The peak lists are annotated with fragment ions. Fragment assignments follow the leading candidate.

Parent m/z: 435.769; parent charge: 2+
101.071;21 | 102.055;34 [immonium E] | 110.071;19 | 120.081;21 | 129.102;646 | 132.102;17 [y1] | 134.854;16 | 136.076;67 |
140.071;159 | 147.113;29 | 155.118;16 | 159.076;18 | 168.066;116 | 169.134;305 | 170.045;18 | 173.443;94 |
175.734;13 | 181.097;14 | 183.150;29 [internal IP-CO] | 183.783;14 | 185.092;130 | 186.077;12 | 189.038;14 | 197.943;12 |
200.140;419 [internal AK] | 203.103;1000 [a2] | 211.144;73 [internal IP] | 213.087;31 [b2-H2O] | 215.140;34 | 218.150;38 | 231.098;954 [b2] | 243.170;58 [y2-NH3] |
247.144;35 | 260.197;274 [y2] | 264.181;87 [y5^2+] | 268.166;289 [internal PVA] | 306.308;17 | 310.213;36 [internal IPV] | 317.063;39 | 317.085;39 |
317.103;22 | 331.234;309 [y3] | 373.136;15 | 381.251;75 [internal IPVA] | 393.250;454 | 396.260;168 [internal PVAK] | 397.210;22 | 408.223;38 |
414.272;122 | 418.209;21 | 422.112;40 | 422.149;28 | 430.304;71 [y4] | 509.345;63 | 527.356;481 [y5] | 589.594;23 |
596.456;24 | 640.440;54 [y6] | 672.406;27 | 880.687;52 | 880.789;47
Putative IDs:
1. TEIPVAKI (99%)
Modifications: none; Matched intensity: 60%; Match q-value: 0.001; Observed mass: 869.523 Da

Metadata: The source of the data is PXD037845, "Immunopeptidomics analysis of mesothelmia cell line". Material from Homo sapiens was analysed. Cryomilled cells lysed in IGEPAL buffer; HLA-I complexes captured with W6/32 antibody, eluted with 10% acetic acid, RP-HPLC fractionated into 48 fractions concatenated to 10; nanoLC C18 Orbitrap Fusion DDA, HCD, no enzyme. The peptides were analyzed without enzymatic digestion. The instrument was Orbitrap Fusion.